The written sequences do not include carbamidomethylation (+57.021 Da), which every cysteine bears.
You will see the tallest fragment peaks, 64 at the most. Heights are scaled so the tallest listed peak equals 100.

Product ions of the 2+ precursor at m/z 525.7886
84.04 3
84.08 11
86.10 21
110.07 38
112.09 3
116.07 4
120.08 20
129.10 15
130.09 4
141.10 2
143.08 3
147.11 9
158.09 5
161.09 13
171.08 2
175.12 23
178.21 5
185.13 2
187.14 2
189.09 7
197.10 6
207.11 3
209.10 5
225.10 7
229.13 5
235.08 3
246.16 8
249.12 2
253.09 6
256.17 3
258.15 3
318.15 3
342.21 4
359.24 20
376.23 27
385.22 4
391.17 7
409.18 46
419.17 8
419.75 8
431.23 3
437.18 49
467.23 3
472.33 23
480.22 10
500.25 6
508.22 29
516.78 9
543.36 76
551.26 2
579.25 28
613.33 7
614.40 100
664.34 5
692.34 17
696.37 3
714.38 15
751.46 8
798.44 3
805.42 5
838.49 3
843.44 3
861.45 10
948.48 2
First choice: [Glu->pyro-Glu]-ETSHAAILAR - confident
Mods: cyclisation to pyroglutamate on the N-terminus
Molecular formula: C45H75N15O14
Precursor error: +0.8 ppm
Bond coverage: 8 of 9
Neutral mass: 1049.563 Da
Annotation:
84.04	a1
86.10	imm. L/I
110.07	imm. H
112.09	imm. R-NH3
143.08	AA internal
158.09	y1-NH3
161.09	TS-CO internal
171.08	TS-H2O internal
175.12	y1
185.13	AI internal
189.09	TS internal
197.10	SH-CO internal
209.10	HA internal
225.10	SH internal
229.13	y2-NH3
246.16	y2
256.17	AAI internal
342.21	y3-NH3
359.24	y3
376.23	y7++
409.18	a4
419.17	b4-H2O
419.75	y8++
437.18	b4
472.33	y4
480.22	a5
508.22	b5
516.78	prec-H2O++
543.36	y5
551.26	a6
579.25	b6
614.40	y6
664.34	a7
692.34	b7
751.46	y7
805.42	b8
838.49	y8

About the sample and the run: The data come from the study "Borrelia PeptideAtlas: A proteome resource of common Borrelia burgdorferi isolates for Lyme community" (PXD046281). The material is from Borreliella burgdorferi. Sample conditions: run type: fraction series; strain: B31-5A4; extract: total proteome, high pH reversed-phase fractionation; fraction: fraction 3.